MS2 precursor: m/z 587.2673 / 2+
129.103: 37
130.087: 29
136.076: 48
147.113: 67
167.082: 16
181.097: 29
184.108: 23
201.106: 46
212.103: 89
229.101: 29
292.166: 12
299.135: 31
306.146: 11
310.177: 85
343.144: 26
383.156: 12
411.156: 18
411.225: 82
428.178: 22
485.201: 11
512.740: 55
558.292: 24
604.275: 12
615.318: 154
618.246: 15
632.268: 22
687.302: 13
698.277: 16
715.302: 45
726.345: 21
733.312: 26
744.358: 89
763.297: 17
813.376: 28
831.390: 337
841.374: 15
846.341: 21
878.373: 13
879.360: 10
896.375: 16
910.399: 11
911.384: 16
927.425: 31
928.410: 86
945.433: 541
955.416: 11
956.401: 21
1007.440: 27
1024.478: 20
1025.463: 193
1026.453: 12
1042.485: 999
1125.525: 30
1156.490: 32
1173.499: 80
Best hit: MPNSEGFTYK
Reliability: confident
Modified residues: none
Molecular formula: C52H76N12O17S
Cleavages seen: 9 of 9
From protein: Reticulocalbin-3 (LOC113508566, A0A7E5X2Q6)
Taxon: Trichoplusia ni
Residues the ladder does not order: none
Explained peaks: 129.103 [y1-H2O], 130.087 [y1-NH3], 136.076 [Imm-Y], 147.113 [y1], 184.108 [internal PN-CO], 201.106 [a2], 212.103 [internal PN], 229.101 [b2], 292.166 [y2-H2O], 299.135 [internal PNS], 306.146 [internal GFT], 310.177 [y2], 343.144 [b3], 411.225 [y3], 428.178 [internal PNSE], 485.201 [internal PNSEG], 512.740 [y9-H2O²⁺], 558.292 [y4], 615.318 [y5], 632.268 [internal PNSEGF], 726.345 [y6-H2O], 744.358 [y6], 813.376 [y7-H2O], 831.390 [y7], 846.341 [b8-H2O], 927.425 [y8-H2O], 928.410 [y8-NH3], 945.433 [y8], 1024.478 [y9-H2O], 1025.463 [y9-NH3], 1042.485 [y9]

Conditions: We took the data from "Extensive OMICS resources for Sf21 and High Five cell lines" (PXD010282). The study covers Spodoptera frugiperda and Trichoplusia ni. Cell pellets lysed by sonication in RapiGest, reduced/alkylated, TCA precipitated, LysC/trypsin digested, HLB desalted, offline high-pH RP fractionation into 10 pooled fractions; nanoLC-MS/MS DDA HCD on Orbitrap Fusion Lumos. Sample details: strain: High Five; material: cells; extract: tryptic peptides, high pH reversed-phase prefractionated; method: MaxQuant Andromeda peak list, HCD FTMS. Peptides were generated by digestion with trypsin. Fragment m/z values are singly charged equivalents where a charge could be assigned, and as recorded otherwise.